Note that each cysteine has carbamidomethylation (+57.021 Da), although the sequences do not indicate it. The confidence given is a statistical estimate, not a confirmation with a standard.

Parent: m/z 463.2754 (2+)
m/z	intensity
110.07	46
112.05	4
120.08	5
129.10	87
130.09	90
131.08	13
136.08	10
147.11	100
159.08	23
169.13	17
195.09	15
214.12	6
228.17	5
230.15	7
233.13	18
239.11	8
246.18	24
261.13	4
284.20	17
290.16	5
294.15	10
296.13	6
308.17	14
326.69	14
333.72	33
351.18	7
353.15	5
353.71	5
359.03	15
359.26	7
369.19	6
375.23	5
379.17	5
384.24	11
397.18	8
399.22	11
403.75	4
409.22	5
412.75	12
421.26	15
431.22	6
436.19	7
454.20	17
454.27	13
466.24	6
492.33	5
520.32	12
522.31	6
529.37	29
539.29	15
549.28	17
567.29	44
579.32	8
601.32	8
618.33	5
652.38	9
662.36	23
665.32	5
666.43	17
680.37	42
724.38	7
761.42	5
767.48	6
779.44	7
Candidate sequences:
- TGTHGLLVK, probability 0.99
Modifications: none
Monoisotopic mass: 924.5393 Da
Precursor error: -3.3 ppm
Cleavages seen: 8 of 8
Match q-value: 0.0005
Observed mass: 924.536 Da
Annotated peaks: 147.11 -> y1 | 246.18 -> y2 | 359.26 -> y3 | 529.37 -> y5 | 666.43 -> y6 | 333.72 -> y6^2+ | 767.48 -> y7 | 384.24 -> y7^2+ | 412.75 -> y8^2+ | 159.08 -> b2 | 397.18 -> b4 | 454.20 -> b5 | 567.29 -> b6 | 680.37 -> b7 | 779.44 -> b8 | 129.10 -> y1-H2O | 130.09 -> y1-NH3 | 228.17 -> y2-H2O | 375.23 -> y7-H2O^2+ | 403.75 -> y8-H2O^2+ | 379.17 -> b4-H2O | 436.19 -> b5-H2O | 549.28 -> b6-H2O | 662.36 -> b7-H2O | 761.42 -> b8-H2O | 131.08 -> a2 | 369.19 -> a4 | 539.29 -> a6 | 652.38 -> a7 | 454.27 -> prec-H2O^2+ | 195.09 -> int HG | 239.11 -> int TH | 284.20 -> int GLL | 296.13 -> int GTH | 308.17 -> int HGL | 353.15 -> int GTHG | 409.22 -> int THGL | 421.26 -> int HGLL | 110.07 -> imm. H

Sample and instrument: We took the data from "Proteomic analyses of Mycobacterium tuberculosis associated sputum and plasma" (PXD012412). Species listed for the study: Mycobacterium tuberculosis and Homo sapiens. Sample conditions: material: blood plasma; extract: FASP tryptic digest. The enzyme used for digestion was trypsin. Fragmentation by HCD; spectra measured on Q Exactive.